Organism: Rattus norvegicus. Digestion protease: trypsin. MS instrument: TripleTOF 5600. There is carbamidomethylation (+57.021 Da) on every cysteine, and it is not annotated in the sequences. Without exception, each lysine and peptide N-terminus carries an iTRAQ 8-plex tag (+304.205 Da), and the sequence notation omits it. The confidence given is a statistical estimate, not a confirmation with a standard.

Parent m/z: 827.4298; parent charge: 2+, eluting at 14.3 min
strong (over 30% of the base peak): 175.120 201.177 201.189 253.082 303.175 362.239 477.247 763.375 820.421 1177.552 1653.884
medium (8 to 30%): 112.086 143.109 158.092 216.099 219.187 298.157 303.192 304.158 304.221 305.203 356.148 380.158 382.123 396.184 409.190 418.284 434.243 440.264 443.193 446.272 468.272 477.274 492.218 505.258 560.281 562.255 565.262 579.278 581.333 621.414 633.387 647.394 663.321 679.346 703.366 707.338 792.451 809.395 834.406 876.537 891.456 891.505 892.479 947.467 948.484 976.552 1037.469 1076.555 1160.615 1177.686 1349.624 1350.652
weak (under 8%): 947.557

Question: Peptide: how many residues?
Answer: It contains 12 residues.

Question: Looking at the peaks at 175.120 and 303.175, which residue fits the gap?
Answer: The gap comes to 128.055. The residue that fits is glutamine (Q), residue mass 128.059.

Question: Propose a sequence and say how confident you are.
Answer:
1) GDTELAPSFEQR (prob. 0.99)

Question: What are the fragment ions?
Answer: {"y1": 175.120, "y2": 303.175, "y4": 579.278, "y6": 763.375, "y7": 834.406, "y9": 1076.555, "b1": 362.239, "b4": 707.338, "b5": 820.421, "b6": 891.456, "y1-NH3": 158.092, "y4-NH3": 562.255, "y7-NH3 2+": 409.190, "Imm-R-NH3": 112.086}

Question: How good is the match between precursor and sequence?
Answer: Calc. m/z 827.4229, error +8.3 ppm.

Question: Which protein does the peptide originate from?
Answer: Capping protein regulator and myosin 1 linker 2 (Carmil2, A0A8I6AF10), residues 1161 to 1172; the same sequence is also encoded elsewhere (other genes: 1).

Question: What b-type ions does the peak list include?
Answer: b1, b4, b5 and b6.

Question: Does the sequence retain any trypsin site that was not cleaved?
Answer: No, none.